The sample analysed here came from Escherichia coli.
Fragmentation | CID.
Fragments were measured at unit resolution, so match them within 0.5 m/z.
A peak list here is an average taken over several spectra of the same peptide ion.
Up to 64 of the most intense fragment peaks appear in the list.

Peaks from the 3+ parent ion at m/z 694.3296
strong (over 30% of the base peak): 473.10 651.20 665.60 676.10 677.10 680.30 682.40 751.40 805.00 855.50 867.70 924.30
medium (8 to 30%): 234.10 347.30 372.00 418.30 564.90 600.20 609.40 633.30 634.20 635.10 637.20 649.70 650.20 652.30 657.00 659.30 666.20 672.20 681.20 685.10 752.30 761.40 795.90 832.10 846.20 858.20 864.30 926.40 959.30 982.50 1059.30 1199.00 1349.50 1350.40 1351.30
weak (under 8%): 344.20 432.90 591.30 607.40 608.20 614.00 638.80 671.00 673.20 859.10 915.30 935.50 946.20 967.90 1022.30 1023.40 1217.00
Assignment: C(+39.99)DITSEQELSALADFAISK
How sure: 99%
Could also be: none
Modified residues: cyclised carbamidomethylation on C1 | Bond coverage: 14 of 18 | Protein match: 7alpha-hydroxysteroid dehydrogenase (hdhA, P0AET8) | Taxon: Escherichia coli | Order taken from the database: C1-I3, E6-Q7, D14-F15
Fragment matches:
234.10,y(2)
344.20,a(3)
347.30,y(3)
372.00,b(3)
418.30,y(4)
432.90,y(8)²⁺
473.10,b(4)
564.90,b(10)-H2O²⁺
600.20,b(11)-H2O²⁺
609.40,b(11)²⁺
633.30,y(12)²⁺
657.00,b(12)-H2O²⁺
665.60,b(12)²⁺
680.30,y(6)
681.20,y(6) iso1
751.40,y(7)
752.30,y(7) iso1
761.40,y(14)²⁺
795.90,y(15)-H2O²⁺
805.00,y(15)²⁺
855.50,y(16)²⁺
864.30,y(8)
867.70,b(16)²⁺
915.30,b(17)-H2O²⁺
924.30,b(17)²⁺
935.50,y(9)
946.20,b(8)
967.90,b(18)²⁺
1022.30,y(10)
1059.30,b(9)